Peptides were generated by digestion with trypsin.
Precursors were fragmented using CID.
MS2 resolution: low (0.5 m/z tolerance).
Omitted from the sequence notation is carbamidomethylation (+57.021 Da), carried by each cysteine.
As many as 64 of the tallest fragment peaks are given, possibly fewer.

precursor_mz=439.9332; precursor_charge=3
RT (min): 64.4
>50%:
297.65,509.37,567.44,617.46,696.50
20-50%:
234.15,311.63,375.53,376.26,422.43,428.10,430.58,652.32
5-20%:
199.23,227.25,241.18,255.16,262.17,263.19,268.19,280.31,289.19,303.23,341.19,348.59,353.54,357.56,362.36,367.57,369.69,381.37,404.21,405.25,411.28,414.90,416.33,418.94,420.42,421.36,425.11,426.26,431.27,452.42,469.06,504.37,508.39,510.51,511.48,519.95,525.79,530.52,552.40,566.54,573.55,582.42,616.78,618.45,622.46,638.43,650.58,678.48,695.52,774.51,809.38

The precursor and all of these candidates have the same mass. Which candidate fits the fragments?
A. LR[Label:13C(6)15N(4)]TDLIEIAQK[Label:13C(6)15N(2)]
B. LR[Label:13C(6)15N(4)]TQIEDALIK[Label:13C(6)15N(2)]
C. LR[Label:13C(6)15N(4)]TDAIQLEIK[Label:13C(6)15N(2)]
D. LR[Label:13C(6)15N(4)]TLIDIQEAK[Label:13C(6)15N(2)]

Choice B, LR[Label:13C(6)15N(4)]TQIEDALIK[Label:13C(6)15N(2)].

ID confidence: secure, 99%
Matched peaks:
268.19 → y2 +IK[Label:13C(6)15N(2)]
452.42 → y4 +AL
567.44 → y5 +D
696.50 → y6 +E
809.38 → y7 +I
405.25 → y7^2
519.95 → y9^2 +TQ
280.31 → b2 +LR[Label:13C(6)15N(4)]
509.37 → b4 +TQ
255.16 → b4^2
622.46 → b5 +I
311.63 → b5^2
376.26 → b6^2 +E
525.79 → b9^2 +DAL
582.42 → b10^2 +I
262.17 → b2-H2O
381.37 → y3 or b3
510.51 → b4 M+1